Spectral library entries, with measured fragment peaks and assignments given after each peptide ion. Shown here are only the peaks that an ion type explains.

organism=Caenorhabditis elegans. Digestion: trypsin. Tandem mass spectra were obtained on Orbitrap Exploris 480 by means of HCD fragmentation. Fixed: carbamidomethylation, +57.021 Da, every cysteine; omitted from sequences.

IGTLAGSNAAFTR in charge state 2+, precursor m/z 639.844
```
120.080;3 [imm(F)]
143.117;2 [a2]
157.133;4 [int LA-CO]
159.076;3 [int GT]
171.112;11 [b2]
175.118;8 [y1]
185.127;4 [int LA]
187.143;12 [int TL-CO]
197.127;4 [int TL-H2O]
215.138;9 [int TL]
242.149;2 [int LAG]
244.165;2 [a3]
254.149;28 [b3-H2O]
272.159;33 [b3]
276.164;4 [y2]
343.195;17 [int GTLA]
357.248;7 [a4]
367.234;7 [b4-H2O]
385.241;2 [b4]
423.235;5 [y3]
438.269;7 [b5-H2O]
456.281;2 [b5]
494.272;8 [y4]
504.261;4 [y10^2+]
545.781;2 [y11-H2O^2+]
565.304;8 [y5]
574.291;4 [y12-H2O^2+]
630.841;6 [prec-H2O^2+]
679.348;11 [y6]
766.381;16 [y7]
806.384;3 [y8-NH3]
823.401;97 [y8]
876.430;3 [y9-H2O]
877.426;3 [y9-H2O iso1]
894.438;100 [y9]
1007.520;18 [y10]
1108.564;4 [y11]
1165.590;14 [y12]
```
Match confidence: 0.99

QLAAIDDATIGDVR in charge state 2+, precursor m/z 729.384
```
175.119;9 [y1]
214.153;30 [a2]
224.139;9 [b2-H2O]
242.148;23 [b2]
274.186;56 [y2]
286.138;100 [int IGD]
295.176;8 [b3-H2O]
296.158;24 [b3-NH3]
300.153;12 [int AID]
313.186;21 [b3]
367.198;18 [b4-NH3]
384.222;16 [b4]
446.233;7 [y4]
660.366;13 [y6]
720.372;36 [prec-H2O^2+]
731.401;15 [y7]
846.427;16 [y8]
961.453;58 [y9]
1074.541;26 [y10]
1145.568;25 [y11]
1166.568;10 [b12-H2O]
1216.613;42 [y12]
```
Match confidence: 0.99